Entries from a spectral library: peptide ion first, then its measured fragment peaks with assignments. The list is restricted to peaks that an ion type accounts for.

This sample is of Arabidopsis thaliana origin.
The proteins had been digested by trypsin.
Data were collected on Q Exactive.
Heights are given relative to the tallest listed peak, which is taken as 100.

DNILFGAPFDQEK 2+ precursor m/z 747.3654
1. 120.081   28% imm F
2. 129.102   21% y1-H2O
3. 130.087   4% y1-NH3
4. 147.113   10% y1
5. 202.082   10% a2
6. 212.066   7% b2-H2O
7. 213.051   8% b2-NH3
8. 217.133   5% int(PF-CO)
9. 226.118   1% int(GAP)
10. 230.077   100% b2
11. 244.093   2% int(DQ)
12. 245.127   2% int(PF)
13. 258.145   2% y2-H2O
14. 315.167   11% a3
15. 343.161   32% b3
16. 360.156   11% int(PFD)
17. 386.202   5% y3-H2O
18. 387.187   7% y3-NH3
19. 404.213   6% y3
20. 488.210   7% int(PFDQ)
21. 519.242   8% y4
22. 763.361   36% y6
23. 834.397   7% y7
24. 891.420   14% y8
25. 1038.490   14% y9
26. 1151.566   4% y10
Assignment confidence: 0.99

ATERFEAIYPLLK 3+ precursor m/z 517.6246
1. 120.081   100% imm F
2. 129.103   40% y1-H2O
3. 130.087   16% y1-NH3
4. 136.076   72% imm Y
5. 145.098   15% a2
6. 147.113   29% y1
7. 173.093   9% b2
8. 183.149   24% int(PL-CO)
9. 187.144   9% y3 2+
10. 211.144   35% int(PL)
11. 233.129   12% int(YP-CO)
12. 260.197   33% y2
13. 261.125   8% int(YP)
14. 324.228   9% int(PLL)
15. 373.283   4% y3
16. 374.207   4% int(IYP)
17. 458.237   8% b4
18. 470.334   49% y4
19. 562.259   2% int(ERFE)
20. 633.397   18% y5
21. 706.352   9% a6
22. 734.346   45% b6
23. 777.390   9% a7
24. 805.383   37% b7
25. 890.468   13% a8
26. 918.472   8% b8
Assignment confidence: 0.99

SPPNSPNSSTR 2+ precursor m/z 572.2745
1. 112.088   24% imm R-NH3
2. 157.098   88% a2
3. 158.093   4% y1-NH3
4. 175.119   53% y1
5. 185.092   26% b2
6. 212.103   8% int(PN)
7. 299.133   4% int(PNS)
8. 480.230   10% y9 2+
9. 528.758   22% y10 2+
10. 661.327   30% y6
11. 748.363   18% y7
12. 862.405   23% y8
13. 942.423   4% y9-NH3
14. 959.454   100% y9
Assignment confidence: 0.99

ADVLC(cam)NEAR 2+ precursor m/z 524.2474
1. 84.045   13% imm E-H2O
2. 86.097   100% imm L/I
3. 102.055   8% imm E
4. 112.087   9% imm R-NH3
5. 133.043   3% imm C(cam)
6. 158.092   1% y1-NH3
7. 159.076   4% a2
8. 175.119   39% y1
9. 187.071   15% b2
10. 246.155   13% y2
11. 258.145   3% a3
12. 286.139   11% b3
13. 489.239   10% y4
14. 649.270   40% y5
15. 762.354   30% y6
16. 861.426   4% y7
Assignment confidence: 0.99

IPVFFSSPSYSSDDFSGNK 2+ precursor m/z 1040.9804
1. 169.134   59% int(PV-CO)
2. 183.149   31% a2
3. 197.128   78% int(PV)
4. 211.144   72% b2
5. 261.156   12% y2
6. 267.149   17% int(FF-CO)
7. 292.202   11% b3-H2O
8. 295.144   11% int(FF)
9. 310.211   30% b3
10. 318.178   11% y3
11. 344.197   90% int(PVF)
12. 405.210   31% y4
13. 429.288   13% a4
14. 457.280   23% b4
15. 491.265   28% int(PVFF)
16. 552.275   40% y5
17. 667.304   34% y6
18. 782.338   7% y7
19. 869.361   19% y8
20. 956.392   35% y9
21. 1119.461   15% y10
22. 1206.485   16% y11
23. 1285.522   10% y12-H2O
24. 1303.545   100% y12
25. 1390.578   23% y13
26. 1477.608   37% y14
27. 1624.696   19% y15
28. 1771.741   17% y16
Assignment confidence: 0.99